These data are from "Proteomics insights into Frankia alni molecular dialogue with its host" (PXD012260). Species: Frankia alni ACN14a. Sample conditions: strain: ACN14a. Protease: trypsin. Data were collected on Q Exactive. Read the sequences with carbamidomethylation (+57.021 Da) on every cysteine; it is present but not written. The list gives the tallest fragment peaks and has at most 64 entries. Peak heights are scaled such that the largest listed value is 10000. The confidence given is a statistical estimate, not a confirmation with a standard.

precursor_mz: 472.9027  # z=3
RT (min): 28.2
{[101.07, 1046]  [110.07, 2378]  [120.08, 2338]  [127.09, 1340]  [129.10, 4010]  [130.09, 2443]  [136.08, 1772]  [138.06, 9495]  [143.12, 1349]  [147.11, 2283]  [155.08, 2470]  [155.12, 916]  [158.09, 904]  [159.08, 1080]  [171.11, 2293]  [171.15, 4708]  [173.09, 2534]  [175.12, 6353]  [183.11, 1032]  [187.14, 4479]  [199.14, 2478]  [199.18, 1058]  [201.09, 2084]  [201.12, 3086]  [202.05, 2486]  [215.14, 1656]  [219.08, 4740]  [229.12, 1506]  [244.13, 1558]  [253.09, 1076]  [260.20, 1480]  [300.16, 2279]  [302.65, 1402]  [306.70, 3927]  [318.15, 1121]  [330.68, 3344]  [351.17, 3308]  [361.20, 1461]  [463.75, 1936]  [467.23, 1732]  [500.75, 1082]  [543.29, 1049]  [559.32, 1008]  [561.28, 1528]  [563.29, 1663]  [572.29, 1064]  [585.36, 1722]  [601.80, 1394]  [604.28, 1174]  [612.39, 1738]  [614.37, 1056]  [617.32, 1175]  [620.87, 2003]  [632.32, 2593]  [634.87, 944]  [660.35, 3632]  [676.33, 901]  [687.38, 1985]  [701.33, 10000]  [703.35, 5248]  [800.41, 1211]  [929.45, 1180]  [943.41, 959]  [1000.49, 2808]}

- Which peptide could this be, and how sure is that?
  AM(+15.99)VVAEVPHYER (99%)

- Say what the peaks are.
  110.07: immonium H
136.08: immonium Y
155.08: b2-CH4SO
158.09: y1-NH3
175.12: y1
219.08: b2
300.16: VAE internal
302.65: y4 2+
318.15: b3
351.17: y5 2+
467.23: y3
500.75: y8 2+
604.28: y4
701.33: y5
800.41: y6
929.45: y7
1000.49: y8